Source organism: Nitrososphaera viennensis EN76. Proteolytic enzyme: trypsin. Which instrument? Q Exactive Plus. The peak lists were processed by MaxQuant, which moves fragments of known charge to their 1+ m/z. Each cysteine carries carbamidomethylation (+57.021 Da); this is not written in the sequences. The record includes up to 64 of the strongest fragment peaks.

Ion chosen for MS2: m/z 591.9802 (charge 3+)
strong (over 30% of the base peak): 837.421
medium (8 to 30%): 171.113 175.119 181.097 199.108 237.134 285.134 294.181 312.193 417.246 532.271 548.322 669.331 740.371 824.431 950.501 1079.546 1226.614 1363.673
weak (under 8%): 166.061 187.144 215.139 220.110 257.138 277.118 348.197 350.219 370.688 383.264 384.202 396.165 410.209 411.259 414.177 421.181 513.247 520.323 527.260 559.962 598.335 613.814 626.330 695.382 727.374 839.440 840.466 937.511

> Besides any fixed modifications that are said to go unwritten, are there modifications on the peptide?
No.

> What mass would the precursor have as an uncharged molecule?
1772.919 Da = 3 × (m/z − 1.00728).

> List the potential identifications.
1) PTIVHFEIPAHDIER (almost certain)

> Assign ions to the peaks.
175.119 is y1, 417.246 is y3, 532.271 is y4, 669.331 is y5, 740.371 is y6, 370.688 is y6++, 837.421 is y7, 950.501 is y8, 1079.546 is y9, 1226.614 is y10, 613.814 is y10++, 1363.673 is y11, 199.108 is b2, 312.193 is b3, 411.259 is b4, 548.322 is b5, 695.382 is b6, 348.197 is b6++, 824.431 is b7, 937.511 is b8, 410.209 is y7-H2O++, 181.097 is b2-H2O, 294.181 is b3-H2O, 171.113 is a2, 383.264 is a4, 520.323 is a5, 187.144 is internal TI-CO, 215.139 is internal TI, 237.134 is internal VH, 257.138 is internal HF-CO, 277.118 is internal FE, 285.134 is internal HF, 350.219 is internal IVH, 384.202 is internal VHF, 396.165 is internal HFE-H2O, 414.177 is internal HFE, 421.181 is internal PAHD, 513.247 is internal VHFE, 527.260 is internal HFEI

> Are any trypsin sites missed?
Count: 0.

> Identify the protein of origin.
Putative glyoxalase/bleomycin resistance domain protein (NVIE_014480, A0A060HGD4), residues 4 to 18.

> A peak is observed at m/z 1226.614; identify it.
m/z 1226.614 = y10; the last 10 residues (FEIPAHDIER), charge 1+.

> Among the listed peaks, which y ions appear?
y1, y3, y4, y5, y6, y7, y8, y9, y10 and y11.